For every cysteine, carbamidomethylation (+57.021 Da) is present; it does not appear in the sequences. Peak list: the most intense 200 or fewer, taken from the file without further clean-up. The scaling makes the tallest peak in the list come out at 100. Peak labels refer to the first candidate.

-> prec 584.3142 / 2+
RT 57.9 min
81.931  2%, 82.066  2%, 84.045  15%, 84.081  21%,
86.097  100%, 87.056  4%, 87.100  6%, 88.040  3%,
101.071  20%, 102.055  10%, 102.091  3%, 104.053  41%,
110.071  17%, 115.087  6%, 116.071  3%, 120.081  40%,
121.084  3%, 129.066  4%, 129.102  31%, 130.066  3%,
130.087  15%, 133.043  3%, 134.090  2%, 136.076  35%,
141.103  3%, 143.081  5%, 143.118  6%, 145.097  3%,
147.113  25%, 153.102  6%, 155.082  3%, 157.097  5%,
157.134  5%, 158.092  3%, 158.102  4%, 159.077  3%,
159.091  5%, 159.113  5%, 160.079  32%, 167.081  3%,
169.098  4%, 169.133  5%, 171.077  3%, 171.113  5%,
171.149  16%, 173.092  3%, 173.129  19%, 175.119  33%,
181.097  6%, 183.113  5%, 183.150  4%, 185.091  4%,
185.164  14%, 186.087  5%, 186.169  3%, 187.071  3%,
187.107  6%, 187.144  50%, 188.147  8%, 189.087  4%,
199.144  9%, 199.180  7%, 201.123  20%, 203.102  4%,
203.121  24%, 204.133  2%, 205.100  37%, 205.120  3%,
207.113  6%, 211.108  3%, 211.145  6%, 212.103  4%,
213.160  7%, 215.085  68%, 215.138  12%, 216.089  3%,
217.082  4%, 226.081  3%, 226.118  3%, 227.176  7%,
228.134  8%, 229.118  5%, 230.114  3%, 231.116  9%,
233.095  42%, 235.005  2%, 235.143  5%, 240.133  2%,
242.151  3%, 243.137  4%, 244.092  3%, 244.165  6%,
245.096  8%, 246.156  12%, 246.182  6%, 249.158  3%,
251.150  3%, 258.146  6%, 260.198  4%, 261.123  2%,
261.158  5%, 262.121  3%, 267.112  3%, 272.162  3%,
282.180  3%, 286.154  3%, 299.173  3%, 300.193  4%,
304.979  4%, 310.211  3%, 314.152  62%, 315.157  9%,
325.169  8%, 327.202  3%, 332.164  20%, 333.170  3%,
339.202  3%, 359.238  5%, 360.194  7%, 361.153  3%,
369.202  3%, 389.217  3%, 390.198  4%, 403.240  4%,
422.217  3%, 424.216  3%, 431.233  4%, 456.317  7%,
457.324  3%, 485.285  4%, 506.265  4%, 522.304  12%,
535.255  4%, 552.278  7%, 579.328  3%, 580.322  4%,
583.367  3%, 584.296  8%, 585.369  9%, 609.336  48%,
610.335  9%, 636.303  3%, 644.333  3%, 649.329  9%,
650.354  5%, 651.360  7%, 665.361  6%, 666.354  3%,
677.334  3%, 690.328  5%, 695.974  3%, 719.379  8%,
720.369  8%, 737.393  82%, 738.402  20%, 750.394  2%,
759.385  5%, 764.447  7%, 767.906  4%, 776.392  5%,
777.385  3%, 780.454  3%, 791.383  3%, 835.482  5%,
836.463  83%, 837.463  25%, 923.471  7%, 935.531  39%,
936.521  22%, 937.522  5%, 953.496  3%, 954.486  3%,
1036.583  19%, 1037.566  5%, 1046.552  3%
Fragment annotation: 84.05 is immonium Q-NH3, 86.10 is immonium L/I, 87.10 is immonium L/I 13C, 101.07 is immonium Q, 104.05 is immonium M, 136.08 is immonium Y, 158.09 is y1-NH3, 171.15 is VV-CO internal, 173.13 is TV-CO internal, 175.12 is y1, 183.11 is TV-H2O internal, 199.14 is VV internal, 201.12 is TV internal, 205.10 is a2, 215.09 is b2-H2O, 216.09 is b2-H2O 13C, 228.13 is VQ internal, 233.10 is b2, 246.16 is y2, 282.18 is TVV-H2O internal, 300.19 is TVV internal, 314.15 is b3-H2O, 315.16 is b3-H2O 13C, 327.20 is VVQ internal, 332.16 is b3, 333.17 is b3 13C, 359.24 is y3, 360.19 is y6-H2O(2+), 369.20 is y6(2+), 403.24 is a4, 431.23 is b4, 522.30 is y4, 609.34 is y5, 610.34 is y5 13C, 719.38 is y6-H2O, 720.37 is y6-NH3, 737.39 is y6, 738.40 is y6 13C, 791.38 is b7-H2O, 836.46 is y7, 837.46 is y7 13C, 935.53 is y8, 1036.58 is y9
Best hit: MTVVQSYLAR, probability 99%
Chemical formula: C51H86N14O15S; Calculated monoisotopic mass: 1166.6118 Da; Intensity explained: 54%; Bond coverage: 9 of 9; Order taken from the database: none

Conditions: Peptides were generated by digestion with trypsin. Acquisition: HCD on Q Exactive HF-X.